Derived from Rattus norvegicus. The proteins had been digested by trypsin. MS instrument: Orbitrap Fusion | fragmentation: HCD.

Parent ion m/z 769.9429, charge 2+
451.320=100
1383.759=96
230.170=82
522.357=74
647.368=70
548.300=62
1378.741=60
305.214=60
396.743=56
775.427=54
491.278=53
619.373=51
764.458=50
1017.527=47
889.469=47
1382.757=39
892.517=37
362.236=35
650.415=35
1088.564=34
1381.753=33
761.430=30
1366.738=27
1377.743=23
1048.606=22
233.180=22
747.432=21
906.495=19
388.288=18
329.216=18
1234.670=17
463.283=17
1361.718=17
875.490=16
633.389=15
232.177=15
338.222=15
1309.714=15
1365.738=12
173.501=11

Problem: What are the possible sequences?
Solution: [TMTpro]-GEGVQNQAK[TMTpro], 0.99

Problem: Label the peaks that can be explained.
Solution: 305.21 (tag ion), 362.24 (b1), 451.32 (y1), 463.28 (a2), 491.28 (b2), 522.36 (y2), 548.30 (b3), 619.37 (a4), 633.39 (y3-17), 647.37 (b4), 650.42 (y3), 747.43 (y4-17), 761.43 (precursor-17^2), 764.46 (y4), 775.43 (b5), 875.49 (y5-17), 889.47 (b6), 892.52 (y5), 1017.53 (b7), 1048.61 (y7), 1088.56 (b8)

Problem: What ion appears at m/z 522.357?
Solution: m/z 522.357 is assigned as y2, that is, the last 2 residues (AK), charge 1+.

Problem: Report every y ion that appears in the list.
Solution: y1, y2, y3, y4, y5 and y7.

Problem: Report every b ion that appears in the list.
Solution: b1, b2, b3, b4, b5, b6, b7 and b8.

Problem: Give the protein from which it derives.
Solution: Ribosome-binding protein 1 (Rrbp1, F1M853), residues 221 to 229.